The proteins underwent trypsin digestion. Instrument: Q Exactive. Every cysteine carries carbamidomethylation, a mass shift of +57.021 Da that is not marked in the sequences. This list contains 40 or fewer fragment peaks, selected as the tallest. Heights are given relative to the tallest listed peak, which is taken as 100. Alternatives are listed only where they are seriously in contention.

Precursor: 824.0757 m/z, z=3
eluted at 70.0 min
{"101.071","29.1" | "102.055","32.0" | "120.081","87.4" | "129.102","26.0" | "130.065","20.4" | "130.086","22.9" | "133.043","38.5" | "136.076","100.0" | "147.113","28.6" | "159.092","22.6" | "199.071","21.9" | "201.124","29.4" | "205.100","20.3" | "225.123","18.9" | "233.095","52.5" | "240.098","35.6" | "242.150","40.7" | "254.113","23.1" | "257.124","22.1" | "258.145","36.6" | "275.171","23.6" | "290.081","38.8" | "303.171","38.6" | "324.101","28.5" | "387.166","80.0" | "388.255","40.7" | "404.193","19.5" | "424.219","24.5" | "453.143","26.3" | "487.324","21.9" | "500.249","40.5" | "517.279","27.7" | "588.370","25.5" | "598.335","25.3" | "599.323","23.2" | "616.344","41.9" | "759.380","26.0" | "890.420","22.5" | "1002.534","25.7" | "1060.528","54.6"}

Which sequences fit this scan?
QQFLVYCEIDATGNGWTVLQK (0.99)

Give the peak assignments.
136.076: immonium Y; 120.081: immonium F; 387.166: b(3)-NH3; 616.344: b(5); 388.255: y(3); 242.150: internal LQ; 500.249: b(4)-NH3; 290.081: internal CE; 133.043: immonium C(cam); 258.145: y(2)-NH3; 240.098: b(2)-NH3; 102.055: immonium E; 201.124: internal TV; 101.071: a(1); 147.113: y(1); 324.101: internal YC; 517.279: b(4); 453.143: internal YCE; 129.102: y(1)-H2O; 1002.534: y(9); 588.370: y(5); 598.335: b(5)-H2O; 275.171: y(2); 599.323: b(5)-NH3; 130.086: y(1)-NH3; 159.092: immonium W; 257.124: b(2); 487.324: y(4); 404.193: b(3)

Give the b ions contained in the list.
b2, b3, b4 and b5.

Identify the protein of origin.
Fibrinogen gamma chain (FGG, F6W2Y1), residues 209 to 229.